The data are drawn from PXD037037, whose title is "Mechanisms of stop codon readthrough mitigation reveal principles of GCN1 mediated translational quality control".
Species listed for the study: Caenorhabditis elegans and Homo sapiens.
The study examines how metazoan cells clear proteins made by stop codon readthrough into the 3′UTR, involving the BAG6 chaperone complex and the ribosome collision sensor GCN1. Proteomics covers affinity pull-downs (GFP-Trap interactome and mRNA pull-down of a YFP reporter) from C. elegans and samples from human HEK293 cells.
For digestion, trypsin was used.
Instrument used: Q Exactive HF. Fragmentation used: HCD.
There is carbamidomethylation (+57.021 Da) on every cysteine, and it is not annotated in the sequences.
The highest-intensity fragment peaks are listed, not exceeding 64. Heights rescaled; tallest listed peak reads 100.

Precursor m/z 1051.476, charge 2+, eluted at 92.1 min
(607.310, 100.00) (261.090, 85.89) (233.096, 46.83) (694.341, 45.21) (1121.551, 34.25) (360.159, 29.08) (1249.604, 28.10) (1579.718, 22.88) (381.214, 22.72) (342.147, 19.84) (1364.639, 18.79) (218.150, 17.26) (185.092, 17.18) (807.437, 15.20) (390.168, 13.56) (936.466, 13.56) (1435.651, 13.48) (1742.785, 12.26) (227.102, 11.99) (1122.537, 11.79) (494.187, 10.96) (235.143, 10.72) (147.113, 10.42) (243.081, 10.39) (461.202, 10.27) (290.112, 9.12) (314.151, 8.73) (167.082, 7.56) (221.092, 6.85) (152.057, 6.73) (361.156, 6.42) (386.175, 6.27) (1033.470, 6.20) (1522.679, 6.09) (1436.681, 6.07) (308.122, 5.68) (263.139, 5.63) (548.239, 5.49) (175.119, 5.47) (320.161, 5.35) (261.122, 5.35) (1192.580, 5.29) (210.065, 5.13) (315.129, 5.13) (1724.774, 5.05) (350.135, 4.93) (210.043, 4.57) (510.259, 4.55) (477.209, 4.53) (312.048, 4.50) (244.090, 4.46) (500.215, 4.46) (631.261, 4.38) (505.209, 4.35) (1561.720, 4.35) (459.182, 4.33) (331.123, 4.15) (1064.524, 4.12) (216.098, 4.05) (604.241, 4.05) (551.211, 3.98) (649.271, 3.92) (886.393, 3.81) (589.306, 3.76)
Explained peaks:
607.310,y5
261.090,b2
233.096,a2
694.341,y6
1121.551,y10
360.159,b3
1249.604,y12
1579.718,y16
381.214,y3
342.147,b3-H2O
1364.639,y13
218.150,y2
185.092,internal SP
807.437,y7
390.168,internal PEY
936.466,y8
1435.651,y14
1742.785,y17
227.102,internal PE
235.143,internal VY-CO
147.113,y1
243.081,b2-H2O
461.202,internal PEYA
290.112,internal YGS-H2O
167.082,internal SP-H2O
221.092,internal YG
308.122,internal YGS
263.139,internal VY
320.161,internal VYG
1192.580,y11
315.129,internal GQE
1724.774,y17-H2O
510.259,y4
244.090,internal ADG
505.209,b4-H2O
1561.720,y16-H2O
331.123,internal GSAD
1064.524,y9
216.098,internal GSA
649.271,b6-H2O
589.306,y5-H2O
Ranking:
- EMVYGSADGAGQELSPEYAK [0.99]
Intensity explained: 84% | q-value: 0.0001 | Protein: Reticulocalbin-3 (calu-1, G5EBH7) | Position in protein: 125-144 | Organism: Caenorhabditis elegans | Residues whose order the peaks leave open: E1-M2, G5-S6